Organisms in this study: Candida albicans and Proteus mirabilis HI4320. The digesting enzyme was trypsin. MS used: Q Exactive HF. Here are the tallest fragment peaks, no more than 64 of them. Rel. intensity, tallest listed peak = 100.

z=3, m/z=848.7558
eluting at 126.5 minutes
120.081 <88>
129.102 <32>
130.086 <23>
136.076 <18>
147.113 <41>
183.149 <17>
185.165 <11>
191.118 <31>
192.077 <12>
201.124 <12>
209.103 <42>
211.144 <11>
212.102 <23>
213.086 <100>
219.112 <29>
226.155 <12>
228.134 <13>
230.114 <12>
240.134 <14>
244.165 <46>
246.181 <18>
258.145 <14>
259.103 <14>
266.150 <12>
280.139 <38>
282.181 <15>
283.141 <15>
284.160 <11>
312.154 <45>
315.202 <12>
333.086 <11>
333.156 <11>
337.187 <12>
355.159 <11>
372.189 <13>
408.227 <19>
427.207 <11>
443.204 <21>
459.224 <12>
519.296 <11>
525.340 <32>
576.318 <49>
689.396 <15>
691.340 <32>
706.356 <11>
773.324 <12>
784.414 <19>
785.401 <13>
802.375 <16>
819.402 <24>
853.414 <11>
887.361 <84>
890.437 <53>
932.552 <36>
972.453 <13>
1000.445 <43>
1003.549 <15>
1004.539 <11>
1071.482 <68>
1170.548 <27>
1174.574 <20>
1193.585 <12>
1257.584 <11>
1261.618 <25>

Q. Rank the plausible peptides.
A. AHAYSQDGGLAVLSGNLAQDGC(cam)IVK - confident

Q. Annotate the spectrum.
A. {"b9": 887.361, "b11": 1071.482, "y8": 890.437, "y5": 576.318, "b10": 1000.445, "b2": 209.103, "y1": 147.113, "b3": 280.139, "y6": 691.340, "y1-H2O": 129.102, "b12": 1170.548, "y12": 1261.618, "y7": 819.402, "y1-NH3": 130.086, "b4": 443.204, "y11": 1174.574, "y2": 246.181, "immonium Y": 136.076, "y7-NH3": 802.375, "internal SGN": 259.103, "internal LSG": 258.145, "internal LSG-H2O": 240.134, "internal NL": 228.134, "a10": 972.453, "internal LSGN": 372.189, "b7": 773.324, "internal LS": 201.124, "y4": 519.296, "internal DGC(cam)": 333.086}

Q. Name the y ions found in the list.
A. y1, y2, y4, y5, y6, y7, y8, y11 and y12.

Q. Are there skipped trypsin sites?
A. No missed cleavages.

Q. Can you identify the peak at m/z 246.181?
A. m/z 246.181 is due to y2, that is, the last 2 residues (VK), charge 1+.